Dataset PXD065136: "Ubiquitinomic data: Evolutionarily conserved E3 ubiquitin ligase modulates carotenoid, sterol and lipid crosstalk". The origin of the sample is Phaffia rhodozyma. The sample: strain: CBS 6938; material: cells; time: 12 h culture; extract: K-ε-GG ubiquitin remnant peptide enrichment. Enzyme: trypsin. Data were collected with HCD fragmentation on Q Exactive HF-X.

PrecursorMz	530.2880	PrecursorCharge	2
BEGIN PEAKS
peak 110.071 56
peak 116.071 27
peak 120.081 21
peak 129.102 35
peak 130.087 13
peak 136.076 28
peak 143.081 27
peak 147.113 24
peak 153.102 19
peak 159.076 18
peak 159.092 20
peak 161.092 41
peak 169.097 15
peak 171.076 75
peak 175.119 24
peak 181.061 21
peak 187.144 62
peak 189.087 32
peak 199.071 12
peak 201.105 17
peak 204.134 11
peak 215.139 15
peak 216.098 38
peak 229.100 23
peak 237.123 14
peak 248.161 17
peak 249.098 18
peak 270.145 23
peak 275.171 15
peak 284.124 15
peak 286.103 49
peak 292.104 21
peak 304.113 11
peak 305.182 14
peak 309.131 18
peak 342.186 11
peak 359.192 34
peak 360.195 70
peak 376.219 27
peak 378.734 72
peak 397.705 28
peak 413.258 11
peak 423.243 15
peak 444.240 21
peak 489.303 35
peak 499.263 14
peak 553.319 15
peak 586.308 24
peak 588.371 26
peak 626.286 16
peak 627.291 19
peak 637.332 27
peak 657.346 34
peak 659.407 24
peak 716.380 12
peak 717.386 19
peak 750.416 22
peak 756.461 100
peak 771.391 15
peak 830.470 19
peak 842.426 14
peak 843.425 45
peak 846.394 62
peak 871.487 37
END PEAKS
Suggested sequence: STDPAVLAGTK 99%
Modified residues: none
Elemental formula: C45H78N12O17
Monoisotopic mass: 1058.5608 Da
Error: +0.6 ppm
Explained intensity: 39%
Bonds covered: 9 of 10
Species: Phaffia rhodozyma
Order not fixed by the main ion series: S1-T2
Assigned peaks:
BEGIN PEAKS
peak 110.071 56 "n/a"
peak 116.071 27 "n/a"
peak 120.081 21 "n/a"
peak 129.102 35 "y1-H2O"
peak 130.087 13 "y1-NH3"
peak 136.076 28 "n/a"
peak 143.081 27 "n/a"
peak 147.113 24 "y1"
peak 153.102 19 "n/a"
peak 159.076 18 "n/a"
peak 159.092 20 "n/a"
peak 161.092 41 "a2"
peak 169.097 15 "n/a"
peak 171.076 75 "b2-H2O"
peak 175.119 24 "n/a"
peak 181.061 21 "n/a"
peak 187.144 62 "n/a"
peak 189.087 32 "b2"
peak 199.071 12 "n/a"
peak 201.105 17 "n/a"
peak 204.134 11 "n/a"
peak 215.139 15 "n/a"
peak 216.098 38 "n/a"
peak 229.100 23 "n/a"
peak 237.123 14 "n/a"
peak 248.161 17 "y2"
peak 249.098 18 "n/a"
peak 270.145 23 "n/a"
peak 275.171 15 "n/a"
peak 284.124 15 "internal DPA"
peak 286.103 49 "b3-H2O"
peak 292.104 21 "n/a"
peak 304.113 11 "b3"
peak 305.182 14 "y3"
peak 309.131 18 "n/a"
peak 342.186 11 "n/a"
peak 359.192 34 "y4-NH3"
peak 360.195 70 "n/a"
peak 376.219 27 "y4"
peak 378.734 72 "y8^2"
peak 397.705 28 "n/a"
peak 413.258 11 "n/a"
peak 423.243 15 "n/a"
peak 444.240 21 "n/a"
peak 489.303 35 "y5"
peak 499.263 14 "n/a"
peak 553.319 15 "n/a"
peak 586.308 24 "n/a"
peak 588.371 26 "y6"
peak 626.286 16 "n/a"
peak 627.291 19 "n/a"
peak 637.332 27 "n/a"
peak 657.346 34 "n/a"
peak 659.407 24 "y7"
peak 716.380 12 "n/a"
peak 717.386 19 "n/a"
peak 750.416 22 "n/a"
peak 756.461 100 "y8"
peak 771.391 15 "n/a"
peak 830.470 19 "n/a"
peak 842.426 14 "n/a"
peak 843.425 45 "n/a"
peak 846.394 62 "n/a"
peak 871.487 37 "y9"
END PEAKS